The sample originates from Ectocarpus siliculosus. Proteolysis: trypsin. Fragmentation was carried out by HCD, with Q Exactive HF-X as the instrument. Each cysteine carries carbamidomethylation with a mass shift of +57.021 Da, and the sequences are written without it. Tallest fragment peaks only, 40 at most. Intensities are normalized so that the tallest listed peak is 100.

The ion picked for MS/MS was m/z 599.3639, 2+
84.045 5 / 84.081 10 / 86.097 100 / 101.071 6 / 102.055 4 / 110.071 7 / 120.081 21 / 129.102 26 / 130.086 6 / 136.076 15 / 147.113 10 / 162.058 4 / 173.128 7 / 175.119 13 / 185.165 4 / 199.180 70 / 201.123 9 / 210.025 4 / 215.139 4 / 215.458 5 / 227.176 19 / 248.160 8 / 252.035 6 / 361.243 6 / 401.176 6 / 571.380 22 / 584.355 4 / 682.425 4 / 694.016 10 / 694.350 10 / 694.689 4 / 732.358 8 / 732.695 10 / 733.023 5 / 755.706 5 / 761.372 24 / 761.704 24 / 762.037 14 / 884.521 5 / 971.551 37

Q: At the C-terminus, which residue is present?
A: K, lysine.

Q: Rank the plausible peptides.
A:
1. LISGQQPILTK (high)

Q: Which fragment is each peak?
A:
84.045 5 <Q-NH3 immonium> / 84.081 10 <K-NH3 immonium> / 86.097 100 <L/I immonium> / 101.071 6 <Q immonium> / 102.055 4 <n/a> / 110.071 7 <n/a> / 120.081 21 <n/a> / 129.102 26 <y1-H2O> / 130.086 6 <y1-NH3> / 136.076 15 <n/a> / 147.113 10 <y1> / 162.058 4 <n/a> / 173.128 7 <internal IS-CO> / 175.119 13 <n/a> / 185.165 4 <n/a> / 199.180 70 <a2> / 201.123 9 <internal IS> / 210.025 4 <n/a> / 215.139 4 <internal LT> / 215.458 5 <n/a> / 227.176 19 <b2> / 248.160 8 <y2> / 252.035 6 <n/a> / 361.243 6 <y3> / 401.176 6 <internal SGQQ> / 571.380 22 <y5> / 584.355 4 <n/a> / 682.425 4 <n/a> / 694.016 10 <n/a> / 694.350 10 <n/a> / 694.689 4 <n/a> / 732.358 8 <n/a> / 732.695 10 <n/a> / 733.023 5 <n/a> / 755.706 5 <n/a> / 761.372 24 <n/a> / 761.704 24 <n/a> / 762.037 14 <n/a> / 884.521 5 <y8> / 971.551 37 <y9>

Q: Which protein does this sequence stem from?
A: 50S ribosomal protein L5, chloroplastic (rpl5, D1J740), residues 67 to 77.